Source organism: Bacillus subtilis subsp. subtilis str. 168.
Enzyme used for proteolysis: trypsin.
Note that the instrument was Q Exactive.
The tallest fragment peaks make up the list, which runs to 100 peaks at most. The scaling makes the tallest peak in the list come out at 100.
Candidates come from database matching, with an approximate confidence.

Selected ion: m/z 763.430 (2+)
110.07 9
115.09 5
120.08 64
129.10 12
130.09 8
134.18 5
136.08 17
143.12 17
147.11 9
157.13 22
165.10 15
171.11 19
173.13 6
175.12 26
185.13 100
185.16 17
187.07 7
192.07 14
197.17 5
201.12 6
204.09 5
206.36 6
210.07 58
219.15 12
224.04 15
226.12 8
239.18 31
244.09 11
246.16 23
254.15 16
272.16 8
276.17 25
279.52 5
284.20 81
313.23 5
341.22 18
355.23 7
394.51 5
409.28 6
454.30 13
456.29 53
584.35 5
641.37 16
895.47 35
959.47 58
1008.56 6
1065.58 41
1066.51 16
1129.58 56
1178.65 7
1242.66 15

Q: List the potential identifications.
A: {"IAVIGLGNM[+15.9949]GQPIAR": "99%"}

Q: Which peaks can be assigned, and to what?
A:
175.12  y1
246.16  y2
456.29  y4
584.35  y5
641.37  y6
959.47  y9
1129.58  y11
1242.66  y12
185.13  b2
284.20  b3
454.30  b5
895.47  y9-64
1008.56  y10-64
1065.58  y11-64
157.13  a2
143.12  int. AV-28
171.11  int. AV
226.12  int. QP
341.22  int. AVIG

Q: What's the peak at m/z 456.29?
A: The peak at m/z 456.29 is the ion y4, which here means the last 4 residues (PIAR), charge 1+.

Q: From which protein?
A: Uncharacterized oxidoreductase YfjR (yfjR, O34969), residues 3 to 17.